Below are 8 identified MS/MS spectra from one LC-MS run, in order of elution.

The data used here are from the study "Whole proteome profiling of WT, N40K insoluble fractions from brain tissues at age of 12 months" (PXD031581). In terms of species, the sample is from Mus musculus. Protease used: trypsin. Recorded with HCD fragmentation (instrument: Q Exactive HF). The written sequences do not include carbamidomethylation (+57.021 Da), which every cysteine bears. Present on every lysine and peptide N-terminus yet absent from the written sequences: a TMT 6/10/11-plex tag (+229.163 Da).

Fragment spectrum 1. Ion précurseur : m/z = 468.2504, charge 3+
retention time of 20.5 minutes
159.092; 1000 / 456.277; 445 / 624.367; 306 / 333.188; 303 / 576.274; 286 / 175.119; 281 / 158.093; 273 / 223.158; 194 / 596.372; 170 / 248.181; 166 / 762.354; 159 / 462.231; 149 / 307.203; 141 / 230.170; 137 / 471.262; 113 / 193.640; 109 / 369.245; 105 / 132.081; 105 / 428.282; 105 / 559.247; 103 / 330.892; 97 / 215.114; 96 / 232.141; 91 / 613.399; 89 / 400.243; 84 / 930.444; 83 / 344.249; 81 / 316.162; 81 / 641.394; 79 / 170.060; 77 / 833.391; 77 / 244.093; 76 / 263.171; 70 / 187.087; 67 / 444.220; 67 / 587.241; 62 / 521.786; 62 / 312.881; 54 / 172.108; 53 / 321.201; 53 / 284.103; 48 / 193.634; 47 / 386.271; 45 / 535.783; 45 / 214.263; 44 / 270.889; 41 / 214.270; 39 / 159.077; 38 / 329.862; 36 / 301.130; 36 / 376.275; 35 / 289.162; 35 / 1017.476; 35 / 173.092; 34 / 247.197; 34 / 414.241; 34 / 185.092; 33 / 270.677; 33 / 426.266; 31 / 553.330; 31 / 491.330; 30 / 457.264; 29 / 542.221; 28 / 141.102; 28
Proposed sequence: RSPAWNETGR, 0.99
Fragment annotation: 158.09 (y_1-NH3) | 159.08 (internal TG) | 159.09 (imm. W) | 175.12 (y_1) | 185.09 (internal SP) | 193.64 (b_1^2+) | 215.11 (y_2-NH3) | 230.17 (intact tag) | 232.14 (y_2) | 244.09 (internal NE) | 301.13 (internal WN) | 316.16 (y_3-NH3) | 321.20 (b_4^2+) | 333.19 (y_3) | 386.27 (b_1) | 414.24 (b_5^2+) | 444.22 (y_4-H2O) | 456.28 (b_2-NH3) | 462.23 (y_4) | 471.26 (b_6^2+) | 535.78 (b_7^2+) | 553.33 (b_3-NH3) | 559.25 (y_5-NH3) | 576.27 (y_5) | 613.40 (a_4) | 624.37 (b_4-NH3) | 641.39 (b_4) | 762.35 (y_6) | 833.39 (y_7) | 930.44 (y_8) | 1017.48 (y_9)

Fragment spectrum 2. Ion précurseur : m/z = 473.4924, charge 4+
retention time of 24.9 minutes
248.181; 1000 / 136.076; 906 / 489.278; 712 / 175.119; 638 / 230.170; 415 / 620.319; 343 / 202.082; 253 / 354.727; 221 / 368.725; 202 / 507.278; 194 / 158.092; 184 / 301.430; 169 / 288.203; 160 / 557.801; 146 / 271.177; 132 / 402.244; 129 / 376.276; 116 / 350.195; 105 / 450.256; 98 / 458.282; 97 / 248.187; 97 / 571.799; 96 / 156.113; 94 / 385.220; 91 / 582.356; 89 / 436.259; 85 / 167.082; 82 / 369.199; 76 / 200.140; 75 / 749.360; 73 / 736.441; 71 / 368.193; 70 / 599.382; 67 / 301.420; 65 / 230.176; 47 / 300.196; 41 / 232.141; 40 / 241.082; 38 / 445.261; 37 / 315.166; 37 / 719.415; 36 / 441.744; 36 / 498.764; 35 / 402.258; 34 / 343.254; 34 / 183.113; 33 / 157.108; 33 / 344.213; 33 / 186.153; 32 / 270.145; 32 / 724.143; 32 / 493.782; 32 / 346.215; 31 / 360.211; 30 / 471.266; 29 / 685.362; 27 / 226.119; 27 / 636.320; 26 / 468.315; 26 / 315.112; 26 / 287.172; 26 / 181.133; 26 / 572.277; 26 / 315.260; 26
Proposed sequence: VRNHYNEEMSNLR, 0.99
Fragment annotation: 136.08 (imm. Y) | 157.11 (y_1-H2O) | 158.09 (y_1-NH3) | 175.12 (y_1) | 202.08 (internal SN) | 230.17 (intact tag) | 271.18 (y_2-NH3) | 288.20 (y_2) | 300.20 (b_3^2+) | 315.17 (internal SNL) | 360.21 (b_4-NH3^2+) | 368.73 (b_4^2+) | 385.22 (y_3-NH3) | 402.24 (y_3) | 441.74 (b_5-NH3^2+) | 450.26 (b_5^2+) | 468.32 (b_2-NH3) | 471.27 (y_4-H2O) | 489.28 (y_4) | 498.76 (b_6-NH3^2+) | 507.28 (b_6^2+) | 571.80 (b_7^2+) | 582.36 (b_3-NH3) | 599.38 (b_3) | 620.32 (y_5) | 636.32 (b_8^2+) | 719.42 (b_4-NH3) | 736.44 (b_4) | 749.36 (y_6)

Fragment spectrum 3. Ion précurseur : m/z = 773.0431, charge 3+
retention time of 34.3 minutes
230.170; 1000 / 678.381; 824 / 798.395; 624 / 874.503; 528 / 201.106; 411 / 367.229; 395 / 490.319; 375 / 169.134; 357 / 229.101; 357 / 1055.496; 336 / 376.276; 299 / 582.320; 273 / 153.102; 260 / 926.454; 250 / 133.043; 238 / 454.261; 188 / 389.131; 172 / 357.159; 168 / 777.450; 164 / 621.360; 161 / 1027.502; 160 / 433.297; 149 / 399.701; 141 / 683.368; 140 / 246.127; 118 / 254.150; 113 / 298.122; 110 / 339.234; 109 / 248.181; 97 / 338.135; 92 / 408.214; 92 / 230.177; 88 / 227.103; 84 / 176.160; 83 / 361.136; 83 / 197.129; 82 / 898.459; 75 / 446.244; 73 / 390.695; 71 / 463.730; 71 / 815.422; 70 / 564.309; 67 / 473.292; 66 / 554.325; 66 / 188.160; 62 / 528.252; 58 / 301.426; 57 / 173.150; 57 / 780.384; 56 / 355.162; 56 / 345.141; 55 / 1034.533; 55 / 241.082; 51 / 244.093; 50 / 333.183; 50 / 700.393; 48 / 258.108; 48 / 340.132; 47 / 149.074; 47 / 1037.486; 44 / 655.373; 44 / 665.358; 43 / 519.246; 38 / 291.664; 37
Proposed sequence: HSQTDQEPMCPVGMNK, 0.99
Fragment annotation: 133.04 (imm. C(cam)) | 169.13 (internal PV-CO) | 197.13 (internal PV) | 201.11 (internal PM-CO) | 227.10 (internal EP) | 229.10 (internal PM) | 230.17 (intact tag) | 244.09 (internal DQ) | 254.15 (internal PVG) | 258.11 (internal QE) | 291.66 (b_3^2+) | 333.18 (b_4-H2O^2+) | 339.23 (a_1) | 345.14 (internal QTD) | 355.16 (internal QEP) | 357.16 (internal CPV) | 367.23 (b_1) | 376.28 (y_1) | 389.13 (internal PMC) | 390.70 (b_5-H2O^2+) | 399.70 (b_5^2+) | 454.26 (b_2) | 463.73 (b_6^2+) | 473.29 (y_2-NH3) | 490.32 (y_2) | 519.25 (b_7-H2O^2+) | 528.25 (b_7^2+) | 554.33 (a_3) | 564.31 (b_3-H2O) | 582.32 (b_3) | 621.36 (y_3) | 655.37 (a_4) | 665.36 (b_4-H2O) | 678.38 (y_4) | 683.37 (b_4) | 777.45 (y_5) | 780.38 (b_5-H2O) | 798.40 (b_5) | 874.50 (y_6) | 898.46 (a_6) | 926.45 (b_6) | 1027.50 (a_7) | 1034.53 (y_7) | 1037.49 (b_7-H2O) | 1055.50 (b_7)

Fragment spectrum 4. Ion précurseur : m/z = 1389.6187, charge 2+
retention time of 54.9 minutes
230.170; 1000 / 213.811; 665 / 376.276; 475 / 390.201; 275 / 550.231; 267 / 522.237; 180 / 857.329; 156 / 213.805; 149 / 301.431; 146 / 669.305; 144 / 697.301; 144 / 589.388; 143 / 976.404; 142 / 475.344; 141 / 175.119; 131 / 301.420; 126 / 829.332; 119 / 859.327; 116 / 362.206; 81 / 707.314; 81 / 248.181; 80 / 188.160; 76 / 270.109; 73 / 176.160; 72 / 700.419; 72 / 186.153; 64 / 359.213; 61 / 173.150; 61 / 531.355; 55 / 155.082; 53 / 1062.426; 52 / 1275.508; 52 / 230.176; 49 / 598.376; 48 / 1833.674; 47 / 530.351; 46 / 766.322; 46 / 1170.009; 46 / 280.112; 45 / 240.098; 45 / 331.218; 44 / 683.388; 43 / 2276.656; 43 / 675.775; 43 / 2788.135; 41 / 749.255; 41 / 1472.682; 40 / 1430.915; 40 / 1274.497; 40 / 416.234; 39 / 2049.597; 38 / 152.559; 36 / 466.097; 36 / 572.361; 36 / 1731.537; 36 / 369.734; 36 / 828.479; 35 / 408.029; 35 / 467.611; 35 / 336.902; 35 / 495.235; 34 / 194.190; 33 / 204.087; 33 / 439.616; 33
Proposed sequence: CCFCFGPDGEDTEEQQNVK, 0.90
Fragment annotation: 230.17 (intact tag) | 270.11 (internal GPD) | 362.21 (a_1) | 376.28 (y_1) | 390.20 (b_1) | 475.34 (y_2) | 522.24 (a_2) | 550.23 (b_2) | 572.36 (y_3-NH3) | 589.39 (y_3) | 669.31 (a_3) | 697.30 (b_3) | 700.42 (y_4-NH3) | 828.48 (y_5-NH3) | 829.33 (a_4) | 857.33 (b_4)

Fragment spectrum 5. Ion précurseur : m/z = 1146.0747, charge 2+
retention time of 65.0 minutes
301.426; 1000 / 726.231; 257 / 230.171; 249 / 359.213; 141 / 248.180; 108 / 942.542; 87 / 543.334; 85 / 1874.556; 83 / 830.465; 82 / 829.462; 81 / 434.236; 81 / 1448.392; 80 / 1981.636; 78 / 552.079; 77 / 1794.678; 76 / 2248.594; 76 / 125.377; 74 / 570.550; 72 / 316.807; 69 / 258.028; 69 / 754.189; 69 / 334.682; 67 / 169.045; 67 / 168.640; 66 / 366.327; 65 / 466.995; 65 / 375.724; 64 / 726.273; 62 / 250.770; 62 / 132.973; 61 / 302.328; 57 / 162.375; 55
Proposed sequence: ELASQALPWESESAETTGR, 0.90
Fragment annotation: 230.17 (intact tag) | 359.21 (b_1) | 434.24 (y_4) | 543.33 (b_3) | 829.46 (b_6) | 830.47 (b_6 iso1) | 942.54 (b_7)

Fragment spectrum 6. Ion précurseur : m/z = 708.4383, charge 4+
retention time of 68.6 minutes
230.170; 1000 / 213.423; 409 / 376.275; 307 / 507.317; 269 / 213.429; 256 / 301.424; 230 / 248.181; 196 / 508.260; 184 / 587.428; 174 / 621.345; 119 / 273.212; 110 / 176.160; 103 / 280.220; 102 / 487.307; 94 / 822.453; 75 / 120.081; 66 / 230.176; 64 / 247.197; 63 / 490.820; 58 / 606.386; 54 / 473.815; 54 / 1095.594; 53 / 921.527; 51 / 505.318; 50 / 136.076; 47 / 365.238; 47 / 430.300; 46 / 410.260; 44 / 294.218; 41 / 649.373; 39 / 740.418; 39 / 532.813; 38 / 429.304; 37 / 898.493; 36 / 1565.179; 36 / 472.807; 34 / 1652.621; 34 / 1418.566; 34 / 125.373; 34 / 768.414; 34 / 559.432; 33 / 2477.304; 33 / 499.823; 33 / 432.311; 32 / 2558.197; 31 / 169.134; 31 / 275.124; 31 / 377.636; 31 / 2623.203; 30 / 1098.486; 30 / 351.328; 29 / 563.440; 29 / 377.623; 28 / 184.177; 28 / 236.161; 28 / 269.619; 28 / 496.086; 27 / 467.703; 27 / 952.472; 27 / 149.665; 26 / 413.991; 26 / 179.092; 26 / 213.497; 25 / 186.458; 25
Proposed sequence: KPVQSGPLKISSVSEVMK, 0.90
Fragment annotation: 230.17 (intact tag) | 294.22 (b_1^2+) | 376.28 (y_1) | 490.82 (b_5-H2O^2+) | 499.82 (b_5^2+) | 507.32 (y_2) | 559.43 (a_1) | 587.43 (b_1) | 606.39 (y_3) | 822.45 (y_5) | 921.53 (y_6) | 1095.59 (y_8)

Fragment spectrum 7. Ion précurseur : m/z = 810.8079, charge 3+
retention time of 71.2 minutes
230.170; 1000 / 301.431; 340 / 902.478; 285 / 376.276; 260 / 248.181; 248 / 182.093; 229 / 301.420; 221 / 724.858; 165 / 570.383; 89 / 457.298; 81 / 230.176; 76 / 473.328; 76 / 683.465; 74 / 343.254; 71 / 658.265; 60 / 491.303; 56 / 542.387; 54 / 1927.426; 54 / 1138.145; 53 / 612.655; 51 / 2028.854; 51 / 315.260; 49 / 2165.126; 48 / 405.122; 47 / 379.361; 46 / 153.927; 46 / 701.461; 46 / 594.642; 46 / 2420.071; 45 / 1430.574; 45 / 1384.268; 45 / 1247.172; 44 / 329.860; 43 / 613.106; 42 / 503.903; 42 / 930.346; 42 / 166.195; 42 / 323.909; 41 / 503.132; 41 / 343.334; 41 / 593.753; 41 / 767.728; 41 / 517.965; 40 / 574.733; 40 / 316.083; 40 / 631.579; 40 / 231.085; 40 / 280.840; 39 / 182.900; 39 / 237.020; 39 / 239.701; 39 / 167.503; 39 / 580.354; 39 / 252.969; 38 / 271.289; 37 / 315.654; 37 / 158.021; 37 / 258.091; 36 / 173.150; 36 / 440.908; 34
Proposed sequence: LNLLTCQVKPNAEDK, 0.99
Fragment annotation: 230.17 (intact tag) | 315.26 (a_1) | 343.25 (b_1) | 376.28 (y_1) | 457.30 (b_2) | 491.30 (y_2) | 542.39 (a_3) | 570.38 (b_3) | 683.47 (b_4) | 902.48 (y_6)

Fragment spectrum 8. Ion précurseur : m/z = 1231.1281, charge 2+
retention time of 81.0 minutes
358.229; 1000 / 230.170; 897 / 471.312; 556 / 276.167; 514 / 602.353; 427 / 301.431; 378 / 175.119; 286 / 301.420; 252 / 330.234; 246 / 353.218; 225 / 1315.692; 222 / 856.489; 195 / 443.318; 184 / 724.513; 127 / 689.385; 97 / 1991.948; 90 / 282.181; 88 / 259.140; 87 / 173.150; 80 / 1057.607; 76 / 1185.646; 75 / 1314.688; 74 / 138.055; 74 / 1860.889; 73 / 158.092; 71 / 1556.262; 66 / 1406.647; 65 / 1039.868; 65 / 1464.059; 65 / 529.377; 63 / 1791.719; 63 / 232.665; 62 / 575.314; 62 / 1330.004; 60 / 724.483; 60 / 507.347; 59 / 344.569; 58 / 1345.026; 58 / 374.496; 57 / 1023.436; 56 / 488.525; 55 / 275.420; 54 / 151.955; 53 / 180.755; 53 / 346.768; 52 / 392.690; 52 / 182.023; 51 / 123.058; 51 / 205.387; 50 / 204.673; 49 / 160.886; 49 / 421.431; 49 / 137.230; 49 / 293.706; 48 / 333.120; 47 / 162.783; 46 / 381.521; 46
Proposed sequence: QLMSQSQDEELSPLAAVETR, 0.99
Fragment annotation: 158.09 (y_1-NH3) | 175.12 (y_1) | 230.17 (intact tag) | 259.14 (y_2-NH3) | 276.17 (y_2) | 282.18 (internal PLA) | 330.23 (a_1) | 353.22 (internal PLAA) | 358.23 (b_1) | 443.32 (a_2) | 471.31 (b_2) | 575.31 (y_5) | 602.35 (b_3) | 689.39 (b_4) | 856.49 (y_8) | 1185.65 (y_11) | 1314.69 (y_12)